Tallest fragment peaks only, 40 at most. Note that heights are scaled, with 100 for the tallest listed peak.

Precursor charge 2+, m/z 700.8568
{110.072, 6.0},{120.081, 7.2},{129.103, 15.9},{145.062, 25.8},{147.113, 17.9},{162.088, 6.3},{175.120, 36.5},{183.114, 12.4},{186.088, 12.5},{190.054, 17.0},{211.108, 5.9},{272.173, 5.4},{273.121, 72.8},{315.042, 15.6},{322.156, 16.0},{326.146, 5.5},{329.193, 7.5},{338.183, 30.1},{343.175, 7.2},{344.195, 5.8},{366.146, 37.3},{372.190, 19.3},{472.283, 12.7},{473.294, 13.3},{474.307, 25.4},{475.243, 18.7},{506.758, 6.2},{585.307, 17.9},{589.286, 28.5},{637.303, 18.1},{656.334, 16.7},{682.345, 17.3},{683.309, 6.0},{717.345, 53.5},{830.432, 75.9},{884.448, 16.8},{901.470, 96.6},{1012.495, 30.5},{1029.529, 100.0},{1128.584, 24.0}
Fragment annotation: 110.07 [imm(H)]; 145.06 [b2]; 175.12 [y1]; 186.09 [internal GQ]; 273.12 [b3]; 338.18 [y2]; 344.20 [a4]; 372.19 [b4]; 475.24 [y3]; 506.76 [y8-NH3²⁺]; 589.29 [y4]; 717.35 [y5]; 830.43 [y6]; 884.45 [y7-NH3]; 901.47 [y7]; 1012.50 [y8-NH3]; 1029.53 [y8]
Proposed sequence: SGQVQALQNHYR (prob. 0.99)
Chemical formula: C59H93N21O19
Explained intensity: 66%
Backbone bonds with an ion: 10 of 11
Protein match: DNA-directed RNA polymerase, mitochondrial (POLRMT, O00411)
Protein positions: 520-531
Species: Homo sapiens

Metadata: Derived from Homo sapiens. Fragmentation by HCD.